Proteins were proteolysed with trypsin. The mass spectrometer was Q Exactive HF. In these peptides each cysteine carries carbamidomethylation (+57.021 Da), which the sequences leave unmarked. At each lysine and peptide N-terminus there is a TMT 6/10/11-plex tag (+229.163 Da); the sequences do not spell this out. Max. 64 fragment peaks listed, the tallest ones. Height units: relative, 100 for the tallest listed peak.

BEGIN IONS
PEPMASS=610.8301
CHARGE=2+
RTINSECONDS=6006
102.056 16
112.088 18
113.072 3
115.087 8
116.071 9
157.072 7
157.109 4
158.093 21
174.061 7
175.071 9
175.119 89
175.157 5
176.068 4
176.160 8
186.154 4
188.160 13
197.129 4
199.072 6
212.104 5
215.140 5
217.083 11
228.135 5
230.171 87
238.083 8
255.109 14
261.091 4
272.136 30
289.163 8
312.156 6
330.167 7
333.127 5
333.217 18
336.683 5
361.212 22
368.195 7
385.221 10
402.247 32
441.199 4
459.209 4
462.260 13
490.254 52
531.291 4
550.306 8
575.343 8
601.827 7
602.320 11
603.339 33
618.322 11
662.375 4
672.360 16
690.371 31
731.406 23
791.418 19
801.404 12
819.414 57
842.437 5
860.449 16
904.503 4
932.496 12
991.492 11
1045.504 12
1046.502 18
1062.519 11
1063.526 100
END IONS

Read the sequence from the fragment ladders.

The precursor at m/z 610.8301 with charge 2+ has a neutral mass of 1219.646 Da.

y-ion ladder, read starting at the C-terminus, from H2O plus a proton (19.018):
y1 175.119: +156.101 = R
y2 289.163: +114.044 = N
y3 402.247: +113.084 = L/I
y4 531.291: +129.044 = E
y5 618.322: +87.031 = S
y6 731.406: +113.084 = L/I
y7 860.449: +129.043 = E
Gap from the last y ion to MH+: 360.20 = M with the terminal +229.16

b ions in order from the N-terminus, measured from a proton (1.007):
b1 361.212: +360.205 = M with the terminal +229.16
b2 490.254: +129.042 = E
b3 603.339: +113.085 = L/I
b4 690.371: +87.032 = S
b5 819.414: +129.043 = E
b6 932.496: +113.082 = L/I
Last b -> MH+ - H2O (whole peptide): 270.15 = possibly N + R (order not shown)

The matching peptide is MEISELNR; 1219.643 Da is its calculated mass. These steps cannot tell L from I.

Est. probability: 99%
Matched peaks:
- y1, 175.119
- y2, 289.163
- y3, 402.247
- y4, 531.291
- y5, 618.322
- y6, 731.406
- y7, 860.449
- b1, 361.212
- b2, 490.254
- b3, 603.339
- b4, 690.371
- b5, 819.414
- b6, 932.496
- y1-H2O, 157.109
- y1-NH3, 158.093
- y2-NH3, 272.136
- y3-NH3, 385.221
- y7-H2O, 842.437
- b4-H2O, 672.360
- b5-H2O, 801.404
- a1, 333.217
- a2, 462.260
- a3, 575.343
- a4, 662.375
- a5, 791.418
- a6, 904.503
- prec-H2O^2, 601.827
- prec-NH3^2, 602.320
- int. SE-H2O, 199.072
- int. SE, 217.083
- int. LN, 228.135
- int. EIS-H2O, 312.156
- int. EIS, 330.167
- int. EISE, 459.209
- E immonium, 102.056
- R-NH3 immonium, 112.088
- tag ion, 230.171